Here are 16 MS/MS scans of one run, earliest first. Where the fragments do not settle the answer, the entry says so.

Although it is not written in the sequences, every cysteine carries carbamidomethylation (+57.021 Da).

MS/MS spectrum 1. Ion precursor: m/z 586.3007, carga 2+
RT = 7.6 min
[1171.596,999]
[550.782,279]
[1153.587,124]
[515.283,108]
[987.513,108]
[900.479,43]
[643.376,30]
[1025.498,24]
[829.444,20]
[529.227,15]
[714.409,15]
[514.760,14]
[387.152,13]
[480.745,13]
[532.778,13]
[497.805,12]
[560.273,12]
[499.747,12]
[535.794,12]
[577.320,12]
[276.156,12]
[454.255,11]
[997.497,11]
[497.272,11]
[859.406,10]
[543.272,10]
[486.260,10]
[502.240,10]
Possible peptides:
- EAADAAKPAAEK | 0.90
PTMs: none
Source protein: TonB-dependent receptor (CA606_18740, A0A290MQ76)
Organism: Caulobacter vibrioides
Fragment assignments:
y2	276.156
y5	515.283
y6	643.376
y7	714.409
y9	900.479
y10²⁺	486.260
b4	387.152
b6	529.227
b11	1025.498
y5-H2O	497.272
a11	997.497
prec	1171.596

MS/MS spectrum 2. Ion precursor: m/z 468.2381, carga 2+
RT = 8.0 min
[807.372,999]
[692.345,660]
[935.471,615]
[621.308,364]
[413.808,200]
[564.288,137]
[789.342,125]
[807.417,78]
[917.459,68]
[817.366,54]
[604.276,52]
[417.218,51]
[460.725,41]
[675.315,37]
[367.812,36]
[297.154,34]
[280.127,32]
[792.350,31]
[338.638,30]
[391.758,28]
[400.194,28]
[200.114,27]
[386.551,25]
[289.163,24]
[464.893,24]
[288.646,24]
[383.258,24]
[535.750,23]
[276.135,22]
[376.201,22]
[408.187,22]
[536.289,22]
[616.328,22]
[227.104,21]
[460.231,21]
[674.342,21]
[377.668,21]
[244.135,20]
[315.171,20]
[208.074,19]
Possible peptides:
- KDAGFQNR | 0.99
PTMs: none
Source protein: TonB dependent receptor (CCNA_03615, A0A0H3CDK2)
Organism: Caulobacter vibrioides
Fragment assignments:
y2	289.163
y3	417.218
y4	564.288
y5	621.308
y6	692.345
y7	807.372
b3	315.171
y3-NH3	400.194
y5-NH3	604.276
y6-NH3	675.315
b2-NH3	227.104
b3-H2O	297.154
prec	935.471
int. FQ	276.135

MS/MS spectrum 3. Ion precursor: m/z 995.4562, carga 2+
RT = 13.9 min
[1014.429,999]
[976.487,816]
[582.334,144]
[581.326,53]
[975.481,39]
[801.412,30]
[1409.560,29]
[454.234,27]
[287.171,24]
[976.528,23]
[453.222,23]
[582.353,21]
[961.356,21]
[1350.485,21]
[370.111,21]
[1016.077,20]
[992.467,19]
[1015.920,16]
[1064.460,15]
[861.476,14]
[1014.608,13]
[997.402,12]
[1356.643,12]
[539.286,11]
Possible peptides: not identified

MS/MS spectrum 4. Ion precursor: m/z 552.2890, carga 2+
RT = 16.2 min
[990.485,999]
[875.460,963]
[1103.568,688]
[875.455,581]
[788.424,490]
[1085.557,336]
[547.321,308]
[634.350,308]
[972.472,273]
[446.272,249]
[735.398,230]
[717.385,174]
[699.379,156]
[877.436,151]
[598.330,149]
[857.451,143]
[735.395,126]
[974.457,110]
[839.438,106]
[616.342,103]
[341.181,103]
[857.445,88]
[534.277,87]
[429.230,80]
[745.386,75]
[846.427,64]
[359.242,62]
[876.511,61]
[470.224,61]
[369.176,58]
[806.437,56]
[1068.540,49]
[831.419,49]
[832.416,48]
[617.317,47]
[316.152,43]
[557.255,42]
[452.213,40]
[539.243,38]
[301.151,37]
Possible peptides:
- LDSAT[Dehydrated]STSALR | 0.80
Fragment assignments:
y3	359.242
y4	446.272
y5	547.321
y6	634.350
y7	717.385
y8	788.424
y9	875.460
y10	990.485
b3	316.152
b5	470.224
b6	557.255
y6-H2O	616.342
y6-NH3	617.317
y7-H2O	699.379
y9-H2O	857.445
y9-H2O²⁺	429.230
y10-H2O	972.472
b4-H2O	369.176
b5-H2O	452.213
b6-H2O	539.243
prec	1103.568

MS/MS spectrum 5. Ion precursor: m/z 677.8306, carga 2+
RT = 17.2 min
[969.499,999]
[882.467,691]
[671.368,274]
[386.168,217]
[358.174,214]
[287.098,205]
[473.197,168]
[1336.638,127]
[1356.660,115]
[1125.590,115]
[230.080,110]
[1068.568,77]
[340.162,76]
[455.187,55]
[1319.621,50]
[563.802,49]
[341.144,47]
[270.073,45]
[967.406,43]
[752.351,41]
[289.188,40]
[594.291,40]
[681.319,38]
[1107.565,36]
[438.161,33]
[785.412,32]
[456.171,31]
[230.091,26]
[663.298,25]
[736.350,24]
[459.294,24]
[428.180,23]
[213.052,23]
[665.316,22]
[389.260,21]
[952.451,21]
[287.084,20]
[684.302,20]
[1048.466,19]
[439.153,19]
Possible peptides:
- NN[Deamidated]GVSPNPDAVAAK | 0.85
- N[Deamidated]NGVSPNPDAVAAK | 0.10
PTMs: deamidation on N2
Source protein: OAR protein (CCNA_00974, A0A0H3C6X0)
Organism: Caulobacter vibrioides
Fragment assignments for the first candidate:
y3	289.188
y5	459.294
y7	671.368
y8	785.412
y9	882.467
y10	969.499
y11	1068.568
y12	1125.590
b2	230.080
b3	287.098
b4	386.168
b5	473.197
b7	684.302
b10	967.406
y12-H2O	1107.565
b2-NH3	213.052
b3-NH3	270.073
b5-H2O	455.187
b5-NH3	456.171
b11-H2O	1048.466
a4	358.174
int. PNPDAV	594.291

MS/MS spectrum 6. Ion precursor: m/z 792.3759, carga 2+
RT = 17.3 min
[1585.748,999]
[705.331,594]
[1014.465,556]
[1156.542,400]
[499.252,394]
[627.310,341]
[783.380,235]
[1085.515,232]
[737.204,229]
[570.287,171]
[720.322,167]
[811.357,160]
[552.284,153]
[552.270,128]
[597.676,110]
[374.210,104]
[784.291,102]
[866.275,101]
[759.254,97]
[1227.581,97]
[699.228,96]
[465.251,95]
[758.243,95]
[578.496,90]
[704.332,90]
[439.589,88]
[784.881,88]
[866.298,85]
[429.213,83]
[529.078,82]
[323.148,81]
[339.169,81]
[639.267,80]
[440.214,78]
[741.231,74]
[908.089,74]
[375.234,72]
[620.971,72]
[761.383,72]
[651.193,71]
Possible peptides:
- SPTAAAAGGTM[Oxidation]NYVTR | 0.90
PTMs: oxidation on M11
Source protein: TonB-dependent receptor (CCNA_00210, A0A0H3C4Q2)
Organism: Caulobacter vibrioides
Fragment assignments:
y3	375.234
y9	1014.465
y10	1085.515
y11	1156.542
y12	1227.581
b6	499.252
b7	570.287
b8	627.310
b4-H2O	339.169
b7-H2O	552.284
prec-H2O²⁺	783.380

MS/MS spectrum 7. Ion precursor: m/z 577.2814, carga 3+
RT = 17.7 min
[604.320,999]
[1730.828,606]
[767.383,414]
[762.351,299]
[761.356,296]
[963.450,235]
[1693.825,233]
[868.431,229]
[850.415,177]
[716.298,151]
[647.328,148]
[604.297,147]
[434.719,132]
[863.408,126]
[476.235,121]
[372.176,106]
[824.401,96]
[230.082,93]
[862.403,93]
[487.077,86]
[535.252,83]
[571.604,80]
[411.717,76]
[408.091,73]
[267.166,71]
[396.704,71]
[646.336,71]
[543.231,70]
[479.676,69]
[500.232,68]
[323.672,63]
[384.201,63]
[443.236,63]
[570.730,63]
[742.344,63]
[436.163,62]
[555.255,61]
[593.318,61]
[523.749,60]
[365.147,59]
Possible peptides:
- RVAGGYYTTDGFSAHK | 0.90
PTMs: none
Source protein: Vitamin B12 receptor (CCNA_01826, A0A0H3C7I0)
Organism: Caulobacter vibrioides
Fragment assignments:
y6	646.336
y6²⁺	323.672
y7	761.356
y8	862.403
y9	963.450
b6	604.320
b7	767.383
b7²⁺	384.201
b8	868.431
b8²⁺	434.719
y7-H2O²⁺	372.176
y10-NH3²⁺	555.255
b8-H2O	850.415
b9-H2O²⁺	476.235
prec-NH3³⁺	571.604

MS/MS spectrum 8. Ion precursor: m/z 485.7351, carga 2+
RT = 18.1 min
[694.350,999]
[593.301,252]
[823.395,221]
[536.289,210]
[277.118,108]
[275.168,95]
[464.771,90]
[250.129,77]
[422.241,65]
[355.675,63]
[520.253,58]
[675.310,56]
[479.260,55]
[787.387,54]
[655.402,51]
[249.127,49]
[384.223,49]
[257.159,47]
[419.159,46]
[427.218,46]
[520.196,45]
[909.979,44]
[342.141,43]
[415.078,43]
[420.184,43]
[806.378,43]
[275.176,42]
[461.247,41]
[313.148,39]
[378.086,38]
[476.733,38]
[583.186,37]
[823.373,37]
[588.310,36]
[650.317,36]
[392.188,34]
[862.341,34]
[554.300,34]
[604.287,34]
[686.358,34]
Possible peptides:
- FQ[Deamidated]TGGGFAGK | 0.99
PTMs: deamidation on Q2
Source protein: OAR protein (CCNA_00974, A0A0H3C6X0)
Organism: Caulobacter vibrioides
Fragment assignments:
y3	275.168
y4	422.241
y5	479.260
y6	536.289
y7	593.301
y8	694.350
y9	823.395
b2	277.118
y3-H2O	257.159
y9-NH3	806.378
a2	249.127
prec-H2O²⁺	476.733

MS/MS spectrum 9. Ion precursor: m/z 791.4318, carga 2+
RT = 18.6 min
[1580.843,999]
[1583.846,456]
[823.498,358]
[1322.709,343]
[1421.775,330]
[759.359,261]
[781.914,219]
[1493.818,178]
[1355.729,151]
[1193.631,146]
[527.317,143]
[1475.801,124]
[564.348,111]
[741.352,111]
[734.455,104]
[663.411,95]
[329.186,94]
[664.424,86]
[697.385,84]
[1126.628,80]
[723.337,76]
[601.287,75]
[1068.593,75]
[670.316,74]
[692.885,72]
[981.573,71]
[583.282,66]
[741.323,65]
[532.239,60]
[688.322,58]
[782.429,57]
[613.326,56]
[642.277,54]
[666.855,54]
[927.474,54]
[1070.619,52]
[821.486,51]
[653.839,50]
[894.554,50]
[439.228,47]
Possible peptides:
- VQTQGSSAPAKPAVVAA | 0.99
PTMs: none
Source protein: Stalk-specific protein X (stpX, A0A0H3C927)
Organism: Caulobacter vibrioides
Fragment assignments:
y6	527.317
y9	823.498
y10	894.554
y11	981.573
y12	1068.593
b3	329.186
b6	601.287
b7	688.322
b8	759.359
b14	1322.709
b15	1421.775
b4-H2O	439.228
b6-H2O	583.282
b7-H2O	670.316
b8-H2O	741.352
b16-NH3	1475.801
prec-H2O²⁺	782.429
int. PAKPAV	564.348

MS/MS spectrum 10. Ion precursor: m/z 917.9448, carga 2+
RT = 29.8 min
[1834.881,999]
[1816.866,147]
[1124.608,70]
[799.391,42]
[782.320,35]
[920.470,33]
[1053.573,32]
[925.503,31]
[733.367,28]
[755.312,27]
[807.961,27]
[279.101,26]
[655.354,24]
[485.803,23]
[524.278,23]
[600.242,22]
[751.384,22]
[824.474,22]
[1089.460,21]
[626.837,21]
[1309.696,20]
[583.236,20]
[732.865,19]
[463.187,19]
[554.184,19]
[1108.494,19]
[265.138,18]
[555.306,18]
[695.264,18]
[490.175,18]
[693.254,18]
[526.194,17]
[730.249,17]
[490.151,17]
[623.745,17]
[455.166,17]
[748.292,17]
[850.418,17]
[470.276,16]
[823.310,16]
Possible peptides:
- GYDW[Trp->Kynurenin]GQAGATLGVSHVGR | 0.35
Fragment assignments:
y5	555.306
y8	824.474
y9	925.503
y11	1053.573
y12	1124.608
y13²⁺	626.837
y14	1309.696
y14²⁺	655.354
b4	526.194
b7	782.320
y16-NH3²⁺	799.391
b6-H2O	693.254
prec	1834.881

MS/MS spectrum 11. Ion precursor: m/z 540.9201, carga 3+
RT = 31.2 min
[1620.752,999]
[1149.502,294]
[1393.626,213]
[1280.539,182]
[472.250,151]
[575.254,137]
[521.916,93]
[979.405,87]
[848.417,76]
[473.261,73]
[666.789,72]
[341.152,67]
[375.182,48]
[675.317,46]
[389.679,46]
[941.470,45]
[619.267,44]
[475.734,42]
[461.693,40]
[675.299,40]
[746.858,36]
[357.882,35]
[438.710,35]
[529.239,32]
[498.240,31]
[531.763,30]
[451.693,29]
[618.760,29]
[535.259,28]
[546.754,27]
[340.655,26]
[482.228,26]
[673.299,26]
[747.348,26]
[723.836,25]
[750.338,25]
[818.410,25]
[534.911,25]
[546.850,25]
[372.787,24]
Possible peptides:
- GAVISVDPVTGDPAER and a calcium ion in place of two protons (+37.947 Da), position not fixed by the fragments | 0.40
Fragment assignments:
y4	472.250
y9	941.470
y12	1280.539
y13	1393.626
y14²⁺	746.858
y15³⁺	521.916
b12	1149.502
prec-H2O³⁺	534.911
prec	1620.752

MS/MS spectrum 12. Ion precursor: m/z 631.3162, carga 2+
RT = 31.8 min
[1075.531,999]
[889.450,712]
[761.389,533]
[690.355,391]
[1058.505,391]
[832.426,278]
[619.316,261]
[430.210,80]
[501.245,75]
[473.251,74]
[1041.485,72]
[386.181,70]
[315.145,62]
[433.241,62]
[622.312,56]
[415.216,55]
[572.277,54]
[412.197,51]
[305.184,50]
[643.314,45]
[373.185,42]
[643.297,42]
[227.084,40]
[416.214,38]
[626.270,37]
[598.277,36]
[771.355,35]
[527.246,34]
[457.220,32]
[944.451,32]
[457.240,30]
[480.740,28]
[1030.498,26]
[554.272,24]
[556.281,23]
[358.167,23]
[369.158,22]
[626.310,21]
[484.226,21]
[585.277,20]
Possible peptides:
- SVWGAAAWQSAK | 0.99
PTMs: none
Source protein: TonB-dependent receptor (CCNA_01859, A0A0H3C8C8)
Organism: Caulobacter vibrioides
Fragment assignments:
y3	305.184
y4	433.241
y5	619.316
y6	690.355
y7	761.389
y8	832.426
y9	889.450
y10	1075.531
b3	373.185
b4	430.210
b5	501.245
b6	572.277
b7	643.314
y4-NH3	416.214
y10-NH3	1058.505
b4-H2O	412.197
b6-H2O	554.272
a5	473.251
prec-H2O²⁺	622.312
int. WQ	315.145
int. AWQ	386.181
int. AAWQ	457.220

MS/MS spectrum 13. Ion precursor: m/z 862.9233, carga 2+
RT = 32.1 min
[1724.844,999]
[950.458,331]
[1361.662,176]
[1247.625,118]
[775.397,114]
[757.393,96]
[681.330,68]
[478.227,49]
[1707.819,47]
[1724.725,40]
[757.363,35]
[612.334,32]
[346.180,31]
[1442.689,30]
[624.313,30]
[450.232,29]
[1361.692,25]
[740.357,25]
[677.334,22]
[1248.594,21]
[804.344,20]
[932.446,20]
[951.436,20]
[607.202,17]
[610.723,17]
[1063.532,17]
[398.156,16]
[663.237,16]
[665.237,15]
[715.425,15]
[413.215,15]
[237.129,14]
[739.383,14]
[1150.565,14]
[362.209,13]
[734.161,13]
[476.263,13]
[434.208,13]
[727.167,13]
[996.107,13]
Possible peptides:
- YTVNPSIPASTFNADK | 0.90
PTMs: none
Source protein: TonB dependent receptor (CCNA_03615, A0A0H3CDK2)
Organism: Caulobacter vibrioides
Fragment assignments:
y9	950.458
y10	1063.532
y11	1150.565
y12	1247.625
y12²⁺	624.313
y13	1361.662
y13²⁺	681.330
b4	478.227
b7	775.397
y6-H2O	677.334
y9-H2O	932.446
b3-H2O	346.180
b7-H2O	757.393
a4	450.232
prec	1724.844

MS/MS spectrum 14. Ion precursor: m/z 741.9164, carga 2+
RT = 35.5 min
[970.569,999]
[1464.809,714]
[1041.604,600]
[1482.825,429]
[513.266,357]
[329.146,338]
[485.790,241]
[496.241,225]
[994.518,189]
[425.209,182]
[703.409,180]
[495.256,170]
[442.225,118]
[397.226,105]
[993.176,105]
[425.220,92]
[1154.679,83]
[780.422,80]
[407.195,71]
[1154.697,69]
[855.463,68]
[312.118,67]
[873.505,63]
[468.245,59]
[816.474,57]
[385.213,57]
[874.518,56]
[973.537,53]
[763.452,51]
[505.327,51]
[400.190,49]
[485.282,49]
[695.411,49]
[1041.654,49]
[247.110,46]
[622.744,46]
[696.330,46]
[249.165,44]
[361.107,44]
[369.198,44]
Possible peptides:
- QAEIAPGLTVTGGLR | 0.90
PTMs: none
Source protein: Vitamin B12 receptor (CCNA_01826, A0A0H3C7I0)
Organism: Caulobacter vibrioides
Fragment assignments:
y7	703.409
y9	873.505
y10	970.569
y10²⁺	485.790
y11	1041.604
y12	1154.697
b3	329.146
b4	442.225
b5	513.266
b8	780.422
y4-NH3	385.213
y5-H2O	485.282
b3-NH3	312.118
b4-NH3	425.209
b5-H2O	495.256
b5-NH3	496.241
prec	1482.825

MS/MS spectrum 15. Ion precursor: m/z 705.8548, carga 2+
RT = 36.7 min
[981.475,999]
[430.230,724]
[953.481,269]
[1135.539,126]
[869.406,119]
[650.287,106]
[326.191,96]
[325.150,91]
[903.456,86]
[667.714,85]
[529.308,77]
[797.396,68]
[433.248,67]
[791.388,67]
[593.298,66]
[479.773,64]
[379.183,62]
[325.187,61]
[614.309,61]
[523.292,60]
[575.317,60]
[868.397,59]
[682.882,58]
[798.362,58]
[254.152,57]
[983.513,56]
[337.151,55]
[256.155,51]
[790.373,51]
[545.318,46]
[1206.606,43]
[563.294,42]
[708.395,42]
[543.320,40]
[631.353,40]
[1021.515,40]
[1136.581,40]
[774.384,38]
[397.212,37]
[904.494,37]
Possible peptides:
- RDYQSFAIPGVAS | 0.70
Fragment assignments:
y5	430.230
y6	543.320
b5	650.287
b7	868.397
b8	981.475
b10	1135.539
a8	953.481
int. PGV	254.152
int. PGVA	325.187

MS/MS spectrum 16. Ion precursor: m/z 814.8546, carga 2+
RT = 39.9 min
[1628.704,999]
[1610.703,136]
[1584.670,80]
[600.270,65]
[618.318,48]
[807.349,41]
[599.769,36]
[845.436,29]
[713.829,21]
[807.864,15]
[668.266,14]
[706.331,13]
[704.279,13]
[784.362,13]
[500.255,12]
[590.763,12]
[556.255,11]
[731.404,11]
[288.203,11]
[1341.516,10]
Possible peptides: not identified

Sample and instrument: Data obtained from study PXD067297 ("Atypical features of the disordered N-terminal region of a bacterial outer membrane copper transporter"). Organism(s): Caulobacter vibrioides NA1000. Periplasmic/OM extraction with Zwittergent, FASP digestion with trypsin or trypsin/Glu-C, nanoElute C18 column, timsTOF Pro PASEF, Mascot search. Sample conditions: strain: NA1000; medium: PYE. Digestion enzyme: trypsin. The data come from timsTOF Pro.